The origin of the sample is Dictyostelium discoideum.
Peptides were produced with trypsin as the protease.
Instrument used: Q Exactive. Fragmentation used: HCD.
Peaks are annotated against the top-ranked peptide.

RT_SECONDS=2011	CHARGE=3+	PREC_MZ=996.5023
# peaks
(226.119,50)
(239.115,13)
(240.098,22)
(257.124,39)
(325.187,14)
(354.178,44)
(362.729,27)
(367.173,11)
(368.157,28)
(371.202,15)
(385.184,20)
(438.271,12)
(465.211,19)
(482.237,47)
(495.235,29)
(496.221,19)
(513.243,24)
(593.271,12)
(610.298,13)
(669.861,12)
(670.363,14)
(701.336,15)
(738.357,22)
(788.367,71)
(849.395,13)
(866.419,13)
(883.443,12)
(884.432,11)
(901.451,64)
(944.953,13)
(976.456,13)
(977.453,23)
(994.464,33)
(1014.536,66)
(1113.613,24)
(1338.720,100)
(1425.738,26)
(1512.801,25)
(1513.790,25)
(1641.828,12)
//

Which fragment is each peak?
y6: 701.336
y7: 788.367
y8: 901.451
y9: 1014.536
y10: 1113.613
y12: 1338.720
y12^2: 669.861
y13: 1425.738
y14: 1512.801
b2: 257.124
b3: 385.184
b4: 513.243
b5: 610.298
b6: 738.357
b7: 866.419
b8: 994.464
y8-H2O: 883.443
y8-NH3: 884.432
b2-H2O: 239.115
b2-NH3: 240.098
b3-H2O: 367.173
b3-NH3: 368.157
b4-H2O: 495.235
b4-NH3: 496.221
b5-NH3: 593.271
b7-NH3: 849.395
b8-H2O: 976.456
b8-NH3: 977.453
int QP: 226.119
int PQV: 325.187
int QQP: 354.178
int PQVI: 438.271
int QQQP: 482.237
y12^2 13C: 670.363

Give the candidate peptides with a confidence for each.
QQQQPQQQPQQQSSPQVIISNNNSPR - 0.99

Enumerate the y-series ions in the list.
y6, y7, y8, y9, y10, y12, y13 and y14.

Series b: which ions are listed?
b2, b3, b4, b5, b6, b7 and b8.

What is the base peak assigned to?
The identity of the m/z 1338.720 peak is y12: the last 12 residues (PQVIISNNNSPR), charge 1+.

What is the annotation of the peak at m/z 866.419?
Ion b7 is the peak at m/z 866.419: the first 7 residues (QQQQPQQ), charge 1+.